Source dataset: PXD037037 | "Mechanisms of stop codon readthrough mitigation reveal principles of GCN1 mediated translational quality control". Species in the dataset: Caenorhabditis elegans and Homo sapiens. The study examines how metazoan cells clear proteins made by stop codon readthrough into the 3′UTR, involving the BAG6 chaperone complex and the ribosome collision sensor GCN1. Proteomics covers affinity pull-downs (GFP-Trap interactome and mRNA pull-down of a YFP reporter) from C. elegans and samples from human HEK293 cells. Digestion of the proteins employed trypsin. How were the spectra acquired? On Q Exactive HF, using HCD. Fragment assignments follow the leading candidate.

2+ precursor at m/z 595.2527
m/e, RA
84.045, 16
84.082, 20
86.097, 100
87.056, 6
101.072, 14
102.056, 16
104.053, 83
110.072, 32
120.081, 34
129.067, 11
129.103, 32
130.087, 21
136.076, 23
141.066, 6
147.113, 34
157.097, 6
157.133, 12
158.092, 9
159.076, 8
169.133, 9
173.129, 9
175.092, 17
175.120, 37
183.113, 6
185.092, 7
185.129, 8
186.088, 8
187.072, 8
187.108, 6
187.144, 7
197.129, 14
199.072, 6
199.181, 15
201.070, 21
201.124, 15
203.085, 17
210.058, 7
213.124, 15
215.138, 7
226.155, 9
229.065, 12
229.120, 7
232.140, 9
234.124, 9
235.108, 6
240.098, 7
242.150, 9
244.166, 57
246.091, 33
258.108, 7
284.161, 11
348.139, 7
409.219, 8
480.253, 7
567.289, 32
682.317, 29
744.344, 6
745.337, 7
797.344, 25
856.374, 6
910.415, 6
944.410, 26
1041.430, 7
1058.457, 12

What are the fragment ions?
175.12 [y1+]; 409.22 [y3+]; 480.25 [y4+]; 567.29 [y5+]; 682.32 [y6+]; 797.34 [y7+]; 944.41 [y8+]; 1058.46 [y9+]; 246.09 [b2+]; 158.09 [y1-NH3+]; 1041.43 [y9-NH3+]; 229.07 [b2-NH3+]; 87.06 [imm N]; 104.05 [imm M]; 120.08 [imm F]; 136.08 [imm Y]

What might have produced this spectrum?
MNFDDSAAYR (confidence 99%)